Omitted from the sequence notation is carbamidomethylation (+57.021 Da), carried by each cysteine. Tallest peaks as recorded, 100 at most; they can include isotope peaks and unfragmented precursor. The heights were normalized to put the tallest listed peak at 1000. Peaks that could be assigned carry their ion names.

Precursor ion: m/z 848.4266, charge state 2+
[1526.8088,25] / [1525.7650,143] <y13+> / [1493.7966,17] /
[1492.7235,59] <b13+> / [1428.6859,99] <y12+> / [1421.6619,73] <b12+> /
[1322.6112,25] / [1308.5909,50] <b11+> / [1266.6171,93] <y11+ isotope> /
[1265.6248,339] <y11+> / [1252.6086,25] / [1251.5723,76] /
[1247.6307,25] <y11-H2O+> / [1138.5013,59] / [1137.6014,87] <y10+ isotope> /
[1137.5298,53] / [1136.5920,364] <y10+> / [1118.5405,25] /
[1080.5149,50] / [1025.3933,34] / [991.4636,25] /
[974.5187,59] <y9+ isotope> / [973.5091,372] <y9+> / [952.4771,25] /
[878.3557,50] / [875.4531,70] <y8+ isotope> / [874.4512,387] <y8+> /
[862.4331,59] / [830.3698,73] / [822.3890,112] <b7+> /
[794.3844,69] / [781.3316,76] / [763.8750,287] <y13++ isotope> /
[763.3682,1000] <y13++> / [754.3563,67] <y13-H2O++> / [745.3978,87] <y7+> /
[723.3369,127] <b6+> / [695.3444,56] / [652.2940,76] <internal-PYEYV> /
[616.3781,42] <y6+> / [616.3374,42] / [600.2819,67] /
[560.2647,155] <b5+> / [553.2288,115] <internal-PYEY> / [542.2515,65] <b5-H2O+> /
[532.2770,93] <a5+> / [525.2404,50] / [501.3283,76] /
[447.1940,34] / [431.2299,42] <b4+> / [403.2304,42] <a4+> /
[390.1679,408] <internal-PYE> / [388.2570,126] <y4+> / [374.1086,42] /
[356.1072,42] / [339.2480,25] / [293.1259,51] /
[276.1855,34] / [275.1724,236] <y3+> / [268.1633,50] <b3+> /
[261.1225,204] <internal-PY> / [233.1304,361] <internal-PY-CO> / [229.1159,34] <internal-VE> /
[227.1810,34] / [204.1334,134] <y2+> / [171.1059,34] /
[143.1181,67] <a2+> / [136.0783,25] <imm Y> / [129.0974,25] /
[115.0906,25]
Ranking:
1. GLPYEYVEEDLIAGK, probability 99%
PTMs: none
Calculated mass: 1694.8403 Da
Explained intensity: 81%
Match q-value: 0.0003
Neutral mass: 1694.839 Da
Order not shown by the fragments: G1-L2, D10-L11, G14-K15

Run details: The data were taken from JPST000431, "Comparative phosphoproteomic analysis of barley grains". Sample details: organism: Hordeum vulgare; material: seed embryo; extract: phosphopeptide enrichment (HAMMOC). The proteins had been digested by trypsin. Spectra were acquired on TripleTOF 5600.